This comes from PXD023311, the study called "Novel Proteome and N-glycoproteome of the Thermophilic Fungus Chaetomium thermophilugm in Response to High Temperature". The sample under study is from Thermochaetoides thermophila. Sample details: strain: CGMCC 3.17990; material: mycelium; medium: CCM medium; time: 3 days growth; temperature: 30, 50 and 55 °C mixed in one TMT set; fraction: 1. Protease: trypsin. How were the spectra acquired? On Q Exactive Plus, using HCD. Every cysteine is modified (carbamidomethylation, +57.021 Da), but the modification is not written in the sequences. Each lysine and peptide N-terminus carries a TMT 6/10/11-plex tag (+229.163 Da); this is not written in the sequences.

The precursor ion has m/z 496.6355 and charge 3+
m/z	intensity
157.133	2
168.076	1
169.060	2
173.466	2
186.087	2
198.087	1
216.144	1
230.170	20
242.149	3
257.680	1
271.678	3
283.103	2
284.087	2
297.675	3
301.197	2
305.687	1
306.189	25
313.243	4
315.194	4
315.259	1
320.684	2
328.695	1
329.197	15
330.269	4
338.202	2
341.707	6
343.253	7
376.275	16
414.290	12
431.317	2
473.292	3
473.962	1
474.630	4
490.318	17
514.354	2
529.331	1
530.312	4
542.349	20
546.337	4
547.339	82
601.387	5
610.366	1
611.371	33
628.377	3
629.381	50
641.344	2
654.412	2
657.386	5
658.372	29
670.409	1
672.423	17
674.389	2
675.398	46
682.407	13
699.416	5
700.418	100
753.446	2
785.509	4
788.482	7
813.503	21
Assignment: LAQSAIQGNK
Probability correct: 99%
PTMs: only the fixed ones
Molecular formula: C59[13C]8H116N16[15N]2O19
Backbone bonds with an ion: 9 of 9
Measured neutral mass: 1486.885 Da
Annotated peaks:
376.275 y1
490.318 y2
547.339 y3
675.398 y4
338.202 y4++
788.482 y5
343.253 b1
414.290 b2
542.349 b3
629.381 b4
700.418 b5
813.503 b6
473.292 y2-NH3
529.331 y3-H2O
530.312 y3-NH3
657.386 y4-H2O
658.372 y4-NH3
611.371 b4-H2O
682.407 b5-H2O
315.259 a1
514.354 a3
601.387 a4
672.423 a5
785.509 a6
186.087 int. QG
242.149 int. IQ
230.170 tag ion